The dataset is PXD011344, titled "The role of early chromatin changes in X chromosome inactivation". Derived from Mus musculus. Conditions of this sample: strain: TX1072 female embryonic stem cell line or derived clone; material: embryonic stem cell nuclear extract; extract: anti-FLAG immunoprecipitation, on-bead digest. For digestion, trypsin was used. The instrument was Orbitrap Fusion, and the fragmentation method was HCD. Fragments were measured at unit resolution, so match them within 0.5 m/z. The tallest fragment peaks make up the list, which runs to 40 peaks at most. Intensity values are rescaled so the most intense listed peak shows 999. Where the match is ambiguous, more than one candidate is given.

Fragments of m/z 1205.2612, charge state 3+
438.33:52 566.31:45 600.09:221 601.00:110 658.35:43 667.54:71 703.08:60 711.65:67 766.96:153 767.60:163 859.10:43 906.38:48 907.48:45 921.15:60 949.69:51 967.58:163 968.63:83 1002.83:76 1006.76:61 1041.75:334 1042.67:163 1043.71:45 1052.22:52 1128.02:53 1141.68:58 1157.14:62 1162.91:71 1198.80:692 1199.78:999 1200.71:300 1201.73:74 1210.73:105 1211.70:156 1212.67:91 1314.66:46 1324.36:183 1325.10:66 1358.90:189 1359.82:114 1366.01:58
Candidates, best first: {"ALREKGPSQPPTAAQPSGPVNMEETRPEGGYFSK": "strong, 90%"}
PTMs: none | Theoretical neutral mass: 3612.7631 Da | Intensity explained: 23% | Protein match: PALM2-AKAP2 fusion protein (Pakap, O54931) | Location: 866-899 | Measured neutral mass: 3612.762 Da
Labelled peaks:
y6	658.35
y10	1141.68
y16^2	921.15
y19^2	1041.75
y25^2	1324.36
b9	967.58
b13^2	667.54
b14^2	703.08
b15^2	766.96
b26^2	1366.01
b9 isotope	968.63